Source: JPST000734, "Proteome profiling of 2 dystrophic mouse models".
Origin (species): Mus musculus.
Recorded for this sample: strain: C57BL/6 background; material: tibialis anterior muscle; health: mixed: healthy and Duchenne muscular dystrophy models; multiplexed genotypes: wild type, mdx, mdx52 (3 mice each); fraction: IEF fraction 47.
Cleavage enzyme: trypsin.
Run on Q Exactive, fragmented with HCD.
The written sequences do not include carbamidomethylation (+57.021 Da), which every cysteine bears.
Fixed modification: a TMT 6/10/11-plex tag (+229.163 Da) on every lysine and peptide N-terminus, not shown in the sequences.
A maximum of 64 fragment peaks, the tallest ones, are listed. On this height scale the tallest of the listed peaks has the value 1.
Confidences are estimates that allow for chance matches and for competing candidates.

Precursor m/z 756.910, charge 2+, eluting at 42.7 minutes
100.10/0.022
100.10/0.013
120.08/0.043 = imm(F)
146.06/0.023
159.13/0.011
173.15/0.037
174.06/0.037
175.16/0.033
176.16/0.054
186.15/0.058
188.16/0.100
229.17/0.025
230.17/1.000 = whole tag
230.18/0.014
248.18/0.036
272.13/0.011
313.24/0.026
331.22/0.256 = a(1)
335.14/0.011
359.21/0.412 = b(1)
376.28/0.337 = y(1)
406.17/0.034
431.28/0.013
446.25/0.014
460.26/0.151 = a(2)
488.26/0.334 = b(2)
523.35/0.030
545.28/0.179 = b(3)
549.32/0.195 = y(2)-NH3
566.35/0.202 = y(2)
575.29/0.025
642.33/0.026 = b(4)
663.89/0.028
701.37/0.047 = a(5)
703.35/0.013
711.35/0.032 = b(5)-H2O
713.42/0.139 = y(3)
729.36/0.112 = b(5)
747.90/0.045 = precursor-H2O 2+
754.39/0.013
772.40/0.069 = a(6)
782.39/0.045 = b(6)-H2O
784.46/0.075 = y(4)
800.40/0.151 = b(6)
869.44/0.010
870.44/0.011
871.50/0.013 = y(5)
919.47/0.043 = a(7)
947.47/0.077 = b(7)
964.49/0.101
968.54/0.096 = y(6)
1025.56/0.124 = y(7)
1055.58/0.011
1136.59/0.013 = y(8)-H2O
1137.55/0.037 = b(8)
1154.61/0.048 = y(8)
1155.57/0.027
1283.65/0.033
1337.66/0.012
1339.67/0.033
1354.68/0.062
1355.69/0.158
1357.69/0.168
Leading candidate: EEGPSAFW[Trp->Kynurenin]K
Estimated probability: 90%
Modifications: oxidation to kynurenine on W8
Elemental formula: C64[13C]8H107N13[15N]2O20
Calculated monoisotopic mass: 1511.8026 Da
Matched intensity: 77%
From protein: Electrogenic aspartate/glutamate antiporter SLC25A12, mitochondrial (Slc25a12, Q8BH59)
Protein's organism: Mus musculus
Residues whose order the peaks leave open: none